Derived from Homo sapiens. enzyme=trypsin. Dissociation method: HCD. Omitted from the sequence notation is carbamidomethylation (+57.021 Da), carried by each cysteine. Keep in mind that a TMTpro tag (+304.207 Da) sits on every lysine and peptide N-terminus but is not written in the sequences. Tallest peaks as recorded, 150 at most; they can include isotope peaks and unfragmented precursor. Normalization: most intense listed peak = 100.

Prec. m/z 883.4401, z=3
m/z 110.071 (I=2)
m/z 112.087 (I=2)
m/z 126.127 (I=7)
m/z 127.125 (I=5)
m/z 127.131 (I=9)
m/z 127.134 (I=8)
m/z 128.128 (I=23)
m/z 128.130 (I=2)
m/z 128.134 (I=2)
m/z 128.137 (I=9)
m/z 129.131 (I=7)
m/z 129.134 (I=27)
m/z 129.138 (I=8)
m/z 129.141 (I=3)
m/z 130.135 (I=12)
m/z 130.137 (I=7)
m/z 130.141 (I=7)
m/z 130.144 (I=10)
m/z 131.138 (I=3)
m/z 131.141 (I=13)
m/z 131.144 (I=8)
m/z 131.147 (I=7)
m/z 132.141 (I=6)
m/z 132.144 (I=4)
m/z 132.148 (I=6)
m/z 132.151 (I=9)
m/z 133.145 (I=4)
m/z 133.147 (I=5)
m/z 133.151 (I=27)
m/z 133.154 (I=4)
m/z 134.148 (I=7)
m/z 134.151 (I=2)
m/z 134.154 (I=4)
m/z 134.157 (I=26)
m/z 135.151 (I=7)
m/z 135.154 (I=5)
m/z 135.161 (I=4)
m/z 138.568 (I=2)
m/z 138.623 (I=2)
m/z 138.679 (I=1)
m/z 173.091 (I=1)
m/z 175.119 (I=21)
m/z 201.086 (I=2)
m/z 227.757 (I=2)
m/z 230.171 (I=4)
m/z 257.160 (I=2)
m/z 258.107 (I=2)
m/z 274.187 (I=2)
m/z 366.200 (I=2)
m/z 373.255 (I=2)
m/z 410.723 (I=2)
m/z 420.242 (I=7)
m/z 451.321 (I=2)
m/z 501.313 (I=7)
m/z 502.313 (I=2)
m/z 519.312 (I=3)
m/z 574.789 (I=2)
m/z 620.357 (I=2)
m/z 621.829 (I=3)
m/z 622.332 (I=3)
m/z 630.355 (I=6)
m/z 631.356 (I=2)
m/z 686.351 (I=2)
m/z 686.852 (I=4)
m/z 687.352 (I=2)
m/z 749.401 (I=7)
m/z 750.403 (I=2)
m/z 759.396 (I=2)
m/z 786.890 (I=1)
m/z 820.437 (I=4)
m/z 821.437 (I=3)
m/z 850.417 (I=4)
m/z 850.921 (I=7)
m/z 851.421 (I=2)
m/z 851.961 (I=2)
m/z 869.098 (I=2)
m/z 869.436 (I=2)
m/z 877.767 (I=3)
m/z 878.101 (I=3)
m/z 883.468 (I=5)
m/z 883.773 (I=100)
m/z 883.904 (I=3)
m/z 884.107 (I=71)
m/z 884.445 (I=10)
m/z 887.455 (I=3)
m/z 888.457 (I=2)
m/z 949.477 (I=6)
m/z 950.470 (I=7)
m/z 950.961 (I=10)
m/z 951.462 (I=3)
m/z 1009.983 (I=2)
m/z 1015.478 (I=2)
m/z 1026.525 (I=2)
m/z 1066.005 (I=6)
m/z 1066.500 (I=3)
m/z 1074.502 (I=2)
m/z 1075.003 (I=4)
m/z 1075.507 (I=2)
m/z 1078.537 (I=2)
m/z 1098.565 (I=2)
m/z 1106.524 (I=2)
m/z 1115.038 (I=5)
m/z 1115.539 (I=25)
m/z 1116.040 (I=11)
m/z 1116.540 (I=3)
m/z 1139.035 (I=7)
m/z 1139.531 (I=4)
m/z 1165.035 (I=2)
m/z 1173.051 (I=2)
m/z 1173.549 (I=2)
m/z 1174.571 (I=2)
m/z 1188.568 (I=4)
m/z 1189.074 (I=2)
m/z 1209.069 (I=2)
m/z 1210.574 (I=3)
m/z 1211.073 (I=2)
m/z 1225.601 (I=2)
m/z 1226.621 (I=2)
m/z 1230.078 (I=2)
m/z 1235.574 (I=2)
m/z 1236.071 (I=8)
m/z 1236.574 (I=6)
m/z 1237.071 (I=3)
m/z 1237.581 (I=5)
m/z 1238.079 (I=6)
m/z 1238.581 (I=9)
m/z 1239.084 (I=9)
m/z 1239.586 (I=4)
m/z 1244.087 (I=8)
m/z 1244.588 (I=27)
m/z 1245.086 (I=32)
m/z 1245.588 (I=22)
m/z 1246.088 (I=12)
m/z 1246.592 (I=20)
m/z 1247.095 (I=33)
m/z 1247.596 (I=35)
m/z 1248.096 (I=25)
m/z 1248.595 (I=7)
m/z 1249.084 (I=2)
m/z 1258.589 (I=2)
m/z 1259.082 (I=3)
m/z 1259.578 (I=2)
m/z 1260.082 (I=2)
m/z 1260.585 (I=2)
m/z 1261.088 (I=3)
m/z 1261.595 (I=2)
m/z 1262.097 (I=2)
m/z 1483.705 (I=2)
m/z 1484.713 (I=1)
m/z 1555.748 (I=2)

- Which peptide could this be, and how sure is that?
  DVTEAEQAEEQARQEEQVVR (0.99)

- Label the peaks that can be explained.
  112.087	imm. R-NH3
126.127	reporter
127.125	reporter
127.131	reporter
127.134	reporter
128.128	reporter
128.130	reporter
128.134	reporter
128.137	reporter
129.131	reporter
129.134	reporter
129.138	reporter
129.141	reporter
130.135	reporter
130.137	reporter
130.141	reporter
130.144	reporter
131.138	reporter
131.141	reporter
131.144	reporter
131.147	reporter
132.141	reporter
132.144	reporter
132.148	reporter
132.151	reporter
133.145	reporter
133.147	reporter
133.151	reporter
133.154	reporter
134.148	reporter
134.151	reporter
134.154	reporter
134.157	reporter
135.151	reporter
135.154	reporter
135.161	reporter
175.119	y1
257.160	y2-NH3
274.187	y2
373.255	y3
420.242	b1
501.313	y4
502.313	y4 isotope
519.312	b2
620.357	b3
621.829	y10++
622.332	y10++ isotope
630.355	y5
631.356	y5 isotope
686.351	y11++
749.401	b4
750.403	b4 isotope
759.396	y6
820.437	b5
821.437	b5 isotope
850.417	y14++
850.921	y14++ isotope
851.421	y14++ 2nd isotope
877.767	precursor-NH3+++
878.101	precursor-NH3+++ isotope
887.455	y7
888.457	y7 isotope
949.477	b6
950.470	y16++
1009.983	b15++
1026.525	y8-NH3
1074.502	b16++
1075.003	b16++ isotope
1075.507	b16++ 2nd isotope
1106.524	y19-NH3++
1115.038	y19++
1483.705	y12-NH3
1484.713	y12-NH3 isotope